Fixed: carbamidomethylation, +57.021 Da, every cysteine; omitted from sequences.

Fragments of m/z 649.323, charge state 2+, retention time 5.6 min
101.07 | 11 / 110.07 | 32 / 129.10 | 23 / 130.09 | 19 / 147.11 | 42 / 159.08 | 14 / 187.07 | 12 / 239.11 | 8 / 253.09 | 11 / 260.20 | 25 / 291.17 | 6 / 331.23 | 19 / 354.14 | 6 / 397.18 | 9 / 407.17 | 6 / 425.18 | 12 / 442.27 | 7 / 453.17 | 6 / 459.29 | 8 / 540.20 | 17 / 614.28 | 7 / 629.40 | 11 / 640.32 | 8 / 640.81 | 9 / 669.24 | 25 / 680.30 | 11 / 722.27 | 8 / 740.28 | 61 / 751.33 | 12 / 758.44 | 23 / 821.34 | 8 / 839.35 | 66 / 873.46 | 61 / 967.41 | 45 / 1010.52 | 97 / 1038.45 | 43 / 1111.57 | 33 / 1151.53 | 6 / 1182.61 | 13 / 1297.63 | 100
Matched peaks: y(1) +K at 147.11, y(2) +L at 260.20, y(3) +A at 331.23, y(4) +Q at 459.29, y(6) +AV at 629.40, y(7) +E at 758.44, y(8) +D at 873.46, y(9) +H at 1010.52, y(10) +T at 1111.57, y(11) +A at 1182.61, b(2) +DA at 187.07, b(4) +TH at 425.18, b(5) +D at 540.20, b(6) +E at 669.24, b(7) +A at 740.28, b(8) +V at 839.35, b(9) +Q at 967.41, b(10) +A at 1038.45, b(11) +L at 1151.53, y(1)-H2O at 129.10, y(1)-NH3 at 130.09, y(4)-NH3 at 442.27, b(4)-H2O at 407.17, b(7)-H2O at 722.27, b(8)-H2O at 821.34, a(2) at 159.08, a(4) at 397.18, p-H2O++ at 640.32, p-NH3++ at 640.81, p at 1297.63, internal-TH at 239.11, internal-HD at 253.09, internal-THD at 354.14, internal-HDEA at 453.17, imm. Q at 101.07, imm. H at 110.07
Suggested sequence: DATHDEAVQALK 99%
Backbone bonds with an ion: 11 of 11
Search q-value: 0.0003
Measured neutral mass: 1296.631 Da
Order not fixed by the main ion series: none

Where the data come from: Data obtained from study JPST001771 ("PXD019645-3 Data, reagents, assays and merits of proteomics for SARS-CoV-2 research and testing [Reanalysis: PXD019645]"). Sample details: material: cells. The proteins had been digested by trypsin. These spectra were measured on Orbitrap Fusion Lumos.